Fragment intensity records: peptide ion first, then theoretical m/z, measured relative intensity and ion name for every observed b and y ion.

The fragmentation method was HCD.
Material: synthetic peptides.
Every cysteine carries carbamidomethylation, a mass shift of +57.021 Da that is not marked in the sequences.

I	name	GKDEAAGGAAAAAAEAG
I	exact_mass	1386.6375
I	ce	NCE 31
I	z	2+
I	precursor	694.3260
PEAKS
147.08/35% <y2>
186.12/9% <b2>
276.12/17% <y3>
301.15/5% <b3>
347.16/9% <y4>
414.70/12% <b10++>
418.19/6% <y5>
430.19/8% <b4>
450.21/55% <b11++>
485.73/100% <b12++>
489.23/3% <y6>
501.23/26% <b5>
521.25/75% <b13++>
556.77/23% <b14++>
560.27/1% <y7>
572.27/41% <b6>
621.29/8% <b15++>
629.29/9% <b7>
686.31/10% <b8>
757.35/24% <b9>
828.38/30% <b10>
899.42/44% <b11>
970.46/60% <b12>
1041.50/50% <b13>
1112.53/35% <b14>
1241.58/13% <b15>
$$$$

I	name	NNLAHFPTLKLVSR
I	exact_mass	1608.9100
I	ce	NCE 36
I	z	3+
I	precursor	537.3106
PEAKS
175.12/13% <y1>
229.09/36% <b2>
262.15/6% <y2>
301.70/6% <y5++>
342.18/12% <b3>
361.22/25% <y3>
408.77/2% <y7++>
413.21/2% <b4>
457.30/17% <y8++>
474.30/58% <y4>
530.83/13% <y9++>
550.27/6% <b5>
599.36/12% <y10++>
602.40/31% <y5>
634.88/11% <y11++>
697.34/8% <b6>
715.48/10% <y6>
816.53/10% <y7>
913.58/100% <y8>
1008.53/2% <b9>
1060.65/24% <y9>
$$$$

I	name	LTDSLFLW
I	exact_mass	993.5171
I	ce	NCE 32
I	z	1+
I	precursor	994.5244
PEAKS
205.10/31% <y1>
215.14/44% <b2>
318.18/53% <y2>
417.20/100% <b4>
530.28/69% <b5>
677.35/53% <b6>
$$$$

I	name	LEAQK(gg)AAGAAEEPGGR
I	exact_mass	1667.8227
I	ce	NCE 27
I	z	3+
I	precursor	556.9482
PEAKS
175.12/1% <y1>
193.61/17% <y4++>
232.14/1% <y2>
243.13/45% <b2>
289.16/6% <y3>
314.17/11% <b3>
322.65/2% <y6++>
342.69/1% <b5++>
358.17/5% <y7++>
378.21/4% <b6++>
386.21/100% <y4>
393.69/2% <y8++>
413.72/3% <b7++>
422.20/1% <y9++>
442.23/26% <b4>
457.72/2% <y10++>
477.75/11% <b9++>
513.27/20% <b10++>
515.26/40% <y5>
577.79/4% <b11++>
614.31/16% <y12++>
642.31/6% <b12++>
644.30/61% <y6>
678.34/5% <y13++>
684.37/7% <b5>
713.86/36% <y14++>
715.34/53% <y7>
755.40/10% <b6>
778.38/7% <y15++>
786.37/15% <y8>
826.44/10% <b7>
843.40/46% <y9>
883.46/7% <b8>
914.43/20% <y10>
954.50/11% <b9>
985.47/12% <y11>
1025.54/5% <b10>
1154.58/3% <b11>
1227.61/2% <y12>
1283.62/2% <b12>
$$$$

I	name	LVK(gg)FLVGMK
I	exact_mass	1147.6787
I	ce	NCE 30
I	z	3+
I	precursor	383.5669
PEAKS
147.11/55% <y1>
213.16/24% <b2>
217.63/6% <y4++>
228.15/3% <b3++>
278.15/23% <y2>
335.17/100% <y3>
434.24/84% <y4>
455.30/12% <b3>
468.77/5% <y7++>
518.30/2% <y8++>
547.33/29% <y5>
602.37/17% <b4>
694.40/29% <y6>
715.45/8% <b5>
936.53/2% <y7>
$$$$

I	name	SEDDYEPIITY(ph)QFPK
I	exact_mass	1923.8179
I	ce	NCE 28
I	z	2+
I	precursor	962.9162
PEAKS
147.11/1% <y1>
217.08/13% <b2>
244.17/12% <y2>
332.11/7% <b3>
391.23/7% <y3>
447.14/18% <b4>
519.29/4% <y4>
593.80/11% <y9++>
610.20/11% <b5>
739.24/13% <b6>
762.32/5% <y5>
863.37/28% <y6>
976.45/19% <y7>
1089.54/5% <y8>
1186.59/100% <y9>
1315.63/7% <y10>
$$$$

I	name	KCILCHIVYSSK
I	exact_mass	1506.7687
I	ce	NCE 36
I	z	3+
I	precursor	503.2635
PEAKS
147.11/66% <y1>
234.14/60% <y2>
289.13/6% <b2>
321.18/92% <y3>
402.22/14% <b3>
406.70/64% <b6++>
417.23/20% <y7++>
463.24/30% <b7++>
484.24/78% <y4>
497.24/18% <y8++>
512.78/16% <b8++>
515.30/24% <b4>
553.79/20% <y9++>
583.31/100% <y5>
610.33/6% <y10++>
675.33/60% <b5>
690.34/6% <y11++>
696.39/50% <y6>
812.39/60% <b6>
833.45/28% <y7>
925.47/6% <b7>
993.48/26% <y8>
1106.57/14% <y9>
$$$$

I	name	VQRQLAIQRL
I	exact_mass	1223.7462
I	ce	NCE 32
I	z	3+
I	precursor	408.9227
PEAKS
228.13/5% <b2>
256.65/8% <b4++>
288.20/6% <y2>
313.19/4% <b5++>
384.24/21% <b3>
416.26/76% <y3>
469.28/4% <b8++>
499.32/36% <y8++>
512.29/36% <b4>
529.35/87% <y4>
563.35/100% <y9++>
600.38/64% <y5>
625.38/20% <b5>
696.42/20% <b6>
713.47/9% <y6>
841.53/7% <y7>
$$$$

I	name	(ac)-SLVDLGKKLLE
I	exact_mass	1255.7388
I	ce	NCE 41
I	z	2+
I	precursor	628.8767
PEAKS
148.06/45% <y1>
243.13/100% <b2>
261.14/53% <y2>
342.20/68% <b3>
344.22/5% <y6++>
374.23/4% <y3>
400.77/20% <y7++>
457.23/27% <b4>
458.28/15% <y8++>
498.81/3% <b9++>
502.32/53% <y4>
507.81/11% <y9++>
564.36/2% <y10++>
570.31/4% <b5>
630.42/13% <y5>
687.44/34% <y6>
800.52/16% <y7>
883.52/7% <b8>
915.55/24% <y8>
996.61/7% <b9>
1014.62/7% <y9>
$$$$